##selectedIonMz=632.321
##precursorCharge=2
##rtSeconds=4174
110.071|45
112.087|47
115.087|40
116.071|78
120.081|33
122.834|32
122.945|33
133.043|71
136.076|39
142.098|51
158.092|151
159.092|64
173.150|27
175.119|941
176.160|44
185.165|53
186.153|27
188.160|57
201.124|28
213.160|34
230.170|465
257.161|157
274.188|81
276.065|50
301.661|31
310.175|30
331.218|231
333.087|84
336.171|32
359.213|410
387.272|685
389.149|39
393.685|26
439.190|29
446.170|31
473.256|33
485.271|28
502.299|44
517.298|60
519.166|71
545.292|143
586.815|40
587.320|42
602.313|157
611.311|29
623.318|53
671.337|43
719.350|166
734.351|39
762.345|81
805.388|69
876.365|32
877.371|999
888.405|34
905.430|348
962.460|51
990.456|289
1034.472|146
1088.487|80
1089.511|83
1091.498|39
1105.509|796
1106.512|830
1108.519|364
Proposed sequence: (tmt)-EWGC(cam)DLVR
Est. probability: 0.99
Mods: a TMT 6/10/11-plex tag on the N-terminus and carbamidomethylation on C4
Chemical formula: C52[13C]4H87N14[15N]O16S
Theoretical neutral mass: 1262.6280 Da
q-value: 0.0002
Observed mass: 1262.627 Da
What each peak is:
mz,ion
112.087,imm(R-NH3)
133.043,imm(C(cam))
158.092,y1-NH3
159.092,imm(W)
175.119,y1
185.165,internal-LV-CO
213.160,internal-LV
230.170,whole tag
257.161,y2-NH3
274.188,y2
276.065,internal-C(cam)D
331.218,a1
333.087,internal-GC(cam)D
359.213,b1
387.272,y3
389.149,internal-C(cam)DL
446.170,internal-GC(cam)DL
485.271,y4-NH3
502.299,y4
517.298,a2
519.166,internal-WGC(cam)D
545.292,b2
602.313,b3
623.318,prec-H2O 2+
719.350,y6
734.351,a4
762.345,b4
877.371,b5
888.405,y7-NH3
905.430,y7
962.460,a6
990.456,b6

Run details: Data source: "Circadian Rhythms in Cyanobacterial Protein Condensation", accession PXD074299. Species sampled: Synechococcus elongatus PCC 7942 = FACHB-805. Experimental condition: strain: PCC 7942; time: dawn; extract: soluble supernatant fraction. Peptides were generated by digestion with trypsin. Mass spectrometer: Orbitrap Fusion Lumos. Fragmentation method: HCD.